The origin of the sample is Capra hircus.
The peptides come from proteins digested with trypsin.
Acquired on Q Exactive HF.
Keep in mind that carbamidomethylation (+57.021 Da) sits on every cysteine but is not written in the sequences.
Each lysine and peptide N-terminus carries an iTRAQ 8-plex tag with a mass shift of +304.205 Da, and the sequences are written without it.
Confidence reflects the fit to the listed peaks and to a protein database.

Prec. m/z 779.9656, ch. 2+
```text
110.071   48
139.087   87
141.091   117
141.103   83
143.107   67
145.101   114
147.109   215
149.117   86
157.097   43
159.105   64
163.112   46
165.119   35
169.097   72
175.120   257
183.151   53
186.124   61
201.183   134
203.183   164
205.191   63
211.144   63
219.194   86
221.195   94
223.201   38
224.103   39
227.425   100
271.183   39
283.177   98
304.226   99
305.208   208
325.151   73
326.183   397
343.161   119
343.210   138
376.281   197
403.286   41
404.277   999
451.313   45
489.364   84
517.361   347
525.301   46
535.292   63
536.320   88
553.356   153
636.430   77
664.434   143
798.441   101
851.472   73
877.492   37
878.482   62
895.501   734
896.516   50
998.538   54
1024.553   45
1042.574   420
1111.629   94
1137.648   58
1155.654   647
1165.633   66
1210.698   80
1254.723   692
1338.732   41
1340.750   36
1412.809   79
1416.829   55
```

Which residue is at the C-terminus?
Arginine, i.e. R.

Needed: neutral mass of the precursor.
(m/z − 1.00728) × 2 = 1557.917 Da.

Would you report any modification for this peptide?
No modifications to list.

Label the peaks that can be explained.
175.120	y1 +R
343.210	y3 +PA
553.356	y5 +PL
798.441	y8 +SGT
895.501	y9 +P
1042.574	y10 +F
1155.654	y11 +L
404.277	b1 +V
517.361	b2 +L
664.434	b3 +F
326.183	y3-NH3
536.320	y5-NH3
877.492	y9-H2O
878.482	y9-NH3
1024.553	y10-H2O
1137.648	y11-H2O
376.281	a1
489.364	a2
636.430	a3
141.103	int PA-CO
169.097	int PA
183.151	int PL-CO
211.144	int PL
343.161	int PSGT

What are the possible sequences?
1) VLFPSGTPLPAR | 99%

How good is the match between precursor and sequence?
The calculated m/z equals 779.9666; accordingly, the error equals -1.2 ppm.